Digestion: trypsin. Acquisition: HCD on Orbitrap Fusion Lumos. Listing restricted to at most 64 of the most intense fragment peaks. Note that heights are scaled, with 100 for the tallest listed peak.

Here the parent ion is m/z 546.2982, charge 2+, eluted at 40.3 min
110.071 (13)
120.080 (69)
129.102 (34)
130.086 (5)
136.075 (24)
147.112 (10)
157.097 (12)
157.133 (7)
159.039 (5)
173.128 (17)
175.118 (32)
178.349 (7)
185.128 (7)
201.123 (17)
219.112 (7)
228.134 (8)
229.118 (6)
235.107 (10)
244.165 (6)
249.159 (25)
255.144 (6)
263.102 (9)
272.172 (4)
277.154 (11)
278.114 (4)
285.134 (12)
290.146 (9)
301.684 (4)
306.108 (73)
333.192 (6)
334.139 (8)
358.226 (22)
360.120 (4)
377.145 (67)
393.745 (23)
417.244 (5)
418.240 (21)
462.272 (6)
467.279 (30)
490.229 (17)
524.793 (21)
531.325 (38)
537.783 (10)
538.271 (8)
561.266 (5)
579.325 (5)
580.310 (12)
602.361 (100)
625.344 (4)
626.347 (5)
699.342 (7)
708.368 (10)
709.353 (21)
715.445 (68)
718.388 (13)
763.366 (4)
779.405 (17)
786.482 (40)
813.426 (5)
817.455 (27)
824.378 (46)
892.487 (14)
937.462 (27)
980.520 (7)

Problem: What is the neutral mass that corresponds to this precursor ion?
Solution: The expression (m/z − 1.00728) × 2 evaluates to 1090.582 Da.

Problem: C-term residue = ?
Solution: Arginine, symbol R.

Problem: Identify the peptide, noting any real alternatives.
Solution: [Carbamyl]-DFALALKDR [85%]

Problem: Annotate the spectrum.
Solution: 120.080 [F immonium], 157.133 [internal AL-CO], 159.039 [b1], 175.118 [y1], 185.128 [internal AL], 219.112 [internal FA], 278.114 [a2], 290.146 [y2], 301.684 [y5^2], 306.108 [b2], 358.226 [y6^2], 377.145 [b3], 393.745 [y7^2], 418.240 [y3], 467.279 [y8^2], 490.229 [b4], 531.325 [y4], 537.783 [p-NH3^2], 561.266 [b5], 602.361 [y5], 715.445 [y6], 786.482 [y7]

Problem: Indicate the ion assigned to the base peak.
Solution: Peak at m/z 602.361, assigned y5: the last 5 residues (ALKDR), charge 1+.

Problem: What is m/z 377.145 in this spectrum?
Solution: For m/z 377.145, the assignment is b3: the first 3 residues (DFA), charge 1+.